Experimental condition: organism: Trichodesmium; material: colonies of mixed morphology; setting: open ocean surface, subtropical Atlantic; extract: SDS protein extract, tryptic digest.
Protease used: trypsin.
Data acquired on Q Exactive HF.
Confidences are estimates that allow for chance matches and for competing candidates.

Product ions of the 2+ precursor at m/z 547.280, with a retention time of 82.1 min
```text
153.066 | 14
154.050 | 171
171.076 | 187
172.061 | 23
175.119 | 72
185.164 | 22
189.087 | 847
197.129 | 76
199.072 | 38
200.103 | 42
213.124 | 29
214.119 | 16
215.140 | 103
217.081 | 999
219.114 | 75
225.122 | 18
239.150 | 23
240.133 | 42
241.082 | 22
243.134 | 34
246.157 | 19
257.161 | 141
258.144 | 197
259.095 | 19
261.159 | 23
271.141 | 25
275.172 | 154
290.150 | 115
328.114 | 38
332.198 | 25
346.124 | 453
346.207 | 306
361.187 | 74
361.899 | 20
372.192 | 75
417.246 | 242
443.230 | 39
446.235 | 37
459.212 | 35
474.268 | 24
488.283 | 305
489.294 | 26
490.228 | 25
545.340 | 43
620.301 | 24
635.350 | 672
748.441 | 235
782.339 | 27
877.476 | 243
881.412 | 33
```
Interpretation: SEEIFAAAQK
Confidence in the match: 99%
Next best: none
Theoretical neutral mass: 1092.5451 Da; Intensity explained: 84%; Bond coverage: 7 of 9; Precursor neutral mass: 1092.545 Da; Order not fixed by the main ion series: S1-E2, Q9-K10
Fragment assignments: 189.087 (a2) | 199.072 (b2-H2O) | 200.103 (int. AQ) | 214.119 (int. AAA) | 215.140 (int. EI-CO) | 217.081 (b2) | 219.114 (int. FA) | 225.122 (int. EI-H2O) | 241.082 (int. EE-H2O) | 243.134 (int. EI) | 257.161 (y2-H2O) | 258.144 (y2-NH3) | 259.095 (int. EE) | 261.159 (int. IF) | 271.141 (int. AAQ) | 275.172 (y2) | 290.150 (int. FAA) | 328.114 (b3-H2O) | 332.198 (int. IFA) | 346.124 (b3) | 346.207 (y3) | 361.187 (int. FAAA) | 417.246 (y4) | 459.212 (b4) | 488.283 (y5) | 635.350 (y6) | 748.441 (y7) | 877.476 (y8)